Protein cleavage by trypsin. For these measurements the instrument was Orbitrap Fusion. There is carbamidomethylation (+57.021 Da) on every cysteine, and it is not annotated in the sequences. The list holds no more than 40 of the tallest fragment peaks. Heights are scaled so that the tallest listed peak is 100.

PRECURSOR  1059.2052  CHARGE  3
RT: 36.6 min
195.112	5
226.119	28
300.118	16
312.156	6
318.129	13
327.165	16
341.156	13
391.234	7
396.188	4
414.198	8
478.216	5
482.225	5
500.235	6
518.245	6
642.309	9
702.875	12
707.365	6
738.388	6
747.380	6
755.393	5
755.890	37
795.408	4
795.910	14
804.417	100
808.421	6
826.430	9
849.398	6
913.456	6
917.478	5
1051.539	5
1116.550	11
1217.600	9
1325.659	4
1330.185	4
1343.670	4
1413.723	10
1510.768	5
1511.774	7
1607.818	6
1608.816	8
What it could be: {"TSELSPQTSVELAPQPPPVTGPIGSGVAHHAN": "90%"}
Elemental formula: C138H219N39O47; Error: -0.2 ppm; Cleavages seen: 11 of 31
Fragment annotation: internal-PP = 195.112 | internal-PQ = 226.119 | b3-H2O = 300.118 | b3 = 318.129 | internal-PQT = 327.165 | y3 = 341.156 | internal-PPPV = 391.234 | internal-SPQT = 414.198 | y4 = 478.216 | b5-H2O = 500.235 | b5 = 518.245 | internal-PQTSVE = 642.309 | y15++ = 707.365 | y16-NH3++ = 747.380 | y16++ = 755.890 | y17-H2O++ = 795.408 | y17-NH3++ = 795.910 | y17++ = 804.417 | y9 = 849.398 | y12 = 1116.550 | y13 = 1217.600 | b13-H2O = 1325.659 | b13 = 1343.670 | y15 = 1413.723 | y16 = 1510.768 | y16 isotope = 1511.774 | y17 = 1607.818 | y17 isotope = 1608.816